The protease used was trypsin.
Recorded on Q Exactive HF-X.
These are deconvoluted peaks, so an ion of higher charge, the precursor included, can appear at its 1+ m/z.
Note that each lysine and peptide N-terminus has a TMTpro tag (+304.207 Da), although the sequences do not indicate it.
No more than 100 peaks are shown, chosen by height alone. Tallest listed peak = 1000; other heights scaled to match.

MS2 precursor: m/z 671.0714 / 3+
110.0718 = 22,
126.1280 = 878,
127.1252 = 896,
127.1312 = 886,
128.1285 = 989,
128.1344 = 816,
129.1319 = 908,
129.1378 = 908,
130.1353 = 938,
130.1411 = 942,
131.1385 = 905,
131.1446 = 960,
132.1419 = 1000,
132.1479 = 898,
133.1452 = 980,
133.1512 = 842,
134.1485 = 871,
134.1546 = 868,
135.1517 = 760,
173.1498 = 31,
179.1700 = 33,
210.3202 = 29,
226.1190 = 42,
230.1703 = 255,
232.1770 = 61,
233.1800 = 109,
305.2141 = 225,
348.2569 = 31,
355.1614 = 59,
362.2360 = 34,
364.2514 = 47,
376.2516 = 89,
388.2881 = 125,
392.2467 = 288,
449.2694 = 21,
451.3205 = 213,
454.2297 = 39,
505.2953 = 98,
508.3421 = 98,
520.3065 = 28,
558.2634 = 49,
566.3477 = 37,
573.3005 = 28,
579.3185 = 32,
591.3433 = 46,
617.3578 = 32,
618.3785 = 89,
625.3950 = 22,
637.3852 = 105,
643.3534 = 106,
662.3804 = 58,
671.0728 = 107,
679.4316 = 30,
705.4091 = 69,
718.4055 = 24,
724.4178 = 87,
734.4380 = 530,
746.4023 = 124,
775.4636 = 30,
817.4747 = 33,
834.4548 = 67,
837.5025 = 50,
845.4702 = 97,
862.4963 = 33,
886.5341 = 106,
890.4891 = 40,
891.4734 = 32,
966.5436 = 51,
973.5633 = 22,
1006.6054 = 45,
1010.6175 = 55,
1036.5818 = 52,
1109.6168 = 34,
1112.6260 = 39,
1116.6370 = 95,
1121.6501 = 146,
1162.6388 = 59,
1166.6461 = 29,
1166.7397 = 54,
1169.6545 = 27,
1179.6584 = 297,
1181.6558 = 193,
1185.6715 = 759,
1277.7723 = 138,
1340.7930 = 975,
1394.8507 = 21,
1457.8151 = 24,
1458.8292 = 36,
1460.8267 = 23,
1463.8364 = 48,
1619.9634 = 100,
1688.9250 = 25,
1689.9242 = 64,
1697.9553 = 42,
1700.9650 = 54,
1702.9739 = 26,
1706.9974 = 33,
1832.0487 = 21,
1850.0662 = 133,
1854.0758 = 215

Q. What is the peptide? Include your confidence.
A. SPQEVKPGEK
Probability: 0.99

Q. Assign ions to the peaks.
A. reporter ion 132.1419 | reporter ion 128.1285 | reporter ion 133.1452 | reporter ion 131.1446 | reporter ion 130.1411 | reporter ion 130.1353 | reporter ion 129.1319 | reporter ion 129.1378 | reporter ion 131.1385 | reporter ion 132.1479 | reporter ion 127.1252 | reporter ion 127.1312 | reporter ion 126.1280 | reporter ion 134.1485 | reporter ion 134.1546 | reporter ion 133.1512 | reporter ion 128.1344 | reporter ion 135.1517 | y4 734.4380 | b1 392.2467 | cleaved tag 305.2141 | y1 451.3205 | b6 1277.7723 | b4 746.4023 | precursor³⁺ 671.0728 | int. PQEVK 886.5341 | y3 637.3852 | y9 1619.9634 | b5 845.4702 | int. PQE 355.1614 | y5 1166.7397 | a1 364.2514 | int. PQEV 454.2297 | a5 817.4747 | b3 617.3578 | a4 718.4055 | y7 1394.8507

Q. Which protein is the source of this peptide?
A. Disintegrin and metalloproteinase domain-containing protein 17 (ADAM17, P78536), residues 287 to 296.